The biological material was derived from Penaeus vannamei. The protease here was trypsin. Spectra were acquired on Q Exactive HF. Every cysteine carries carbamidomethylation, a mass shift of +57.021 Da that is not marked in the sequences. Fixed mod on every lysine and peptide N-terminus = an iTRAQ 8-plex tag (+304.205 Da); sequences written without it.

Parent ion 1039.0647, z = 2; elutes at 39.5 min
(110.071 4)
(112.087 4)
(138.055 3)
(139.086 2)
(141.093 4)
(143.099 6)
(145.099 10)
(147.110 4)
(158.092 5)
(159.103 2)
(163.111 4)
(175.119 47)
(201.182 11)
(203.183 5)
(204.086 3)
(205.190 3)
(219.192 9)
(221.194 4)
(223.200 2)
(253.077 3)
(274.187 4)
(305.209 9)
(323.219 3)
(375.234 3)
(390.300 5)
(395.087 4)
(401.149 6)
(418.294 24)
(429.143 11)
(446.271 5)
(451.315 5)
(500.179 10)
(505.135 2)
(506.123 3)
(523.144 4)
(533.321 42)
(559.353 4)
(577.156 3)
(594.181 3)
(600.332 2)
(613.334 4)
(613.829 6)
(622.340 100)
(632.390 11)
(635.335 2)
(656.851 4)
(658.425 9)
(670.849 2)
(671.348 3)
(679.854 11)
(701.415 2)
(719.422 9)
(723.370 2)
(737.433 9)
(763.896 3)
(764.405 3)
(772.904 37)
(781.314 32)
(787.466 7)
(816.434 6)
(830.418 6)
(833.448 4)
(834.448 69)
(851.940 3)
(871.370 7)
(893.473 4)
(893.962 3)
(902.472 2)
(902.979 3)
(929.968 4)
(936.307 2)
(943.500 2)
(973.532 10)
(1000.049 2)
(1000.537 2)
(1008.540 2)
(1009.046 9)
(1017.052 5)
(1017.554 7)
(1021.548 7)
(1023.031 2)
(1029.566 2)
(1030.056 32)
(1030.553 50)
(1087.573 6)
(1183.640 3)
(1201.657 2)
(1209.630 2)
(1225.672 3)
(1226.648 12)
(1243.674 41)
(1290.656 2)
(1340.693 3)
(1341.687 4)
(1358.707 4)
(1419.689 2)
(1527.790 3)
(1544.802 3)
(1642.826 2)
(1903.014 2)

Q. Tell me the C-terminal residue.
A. Arginine, R.

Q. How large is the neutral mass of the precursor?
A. The calculation (m/z − 1.00728) × 2 returns 2076.115 Da.

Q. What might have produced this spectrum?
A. IDVSN(deam)NRGEEVLATVR
Chance of being right: 99%

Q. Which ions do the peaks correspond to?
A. 112.087 imm(R-NH3) | 158.092 y1-NH3 | 175.119 y1 | 274.187 y2 | 375.234 y3 | 390.300 a1 | 418.294 b1 | 446.271 y4 | 533.321 b2 | 559.353 y5 | 613.334 y11-H2O++ | 613.829 y11-NH3++ | 622.340 y11++ | 632.390 b3 | 658.425 y6 | 670.849 y12-H2O++ | 671.348 y12-H2O++ isotope | 679.854 y12++ | 701.415 b4-H2O | 719.422 b4 | 723.370 y13++ | 763.896 y14-H2O++ | 764.405 y14-H2O++ isotope | 772.904 y14++ | 787.466 y7 | 816.434 b12++ | 830.418 y15++ | 834.448 b5 | 851.940 b13++ | 893.473 b14-H2O++ | 893.962 b14-NH3++ | 902.472 b14++ | 902.979 b14++ isotope | 943.500 b15-NH3++ | 973.532 y9 | 1030.056 precursor-H2O++ | 1030.553 precursor-NH3++ | 1087.573 b7-NH3 | 1225.672 y11-H2O | 1226.648 y11-NH3 | 1243.674 y11 | 1290.656 b9 | 1340.693 y12-H2O | 1341.687 y12-H2O isotope | 1358.707 y12 | 1419.689 b10 | 1544.802 y14 | 1903.014 b15

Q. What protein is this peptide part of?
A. Hemocyanin (C7M84_016210, A0A3R7Q123), residues 486 to 501; number of other genes with the same peptide: 2.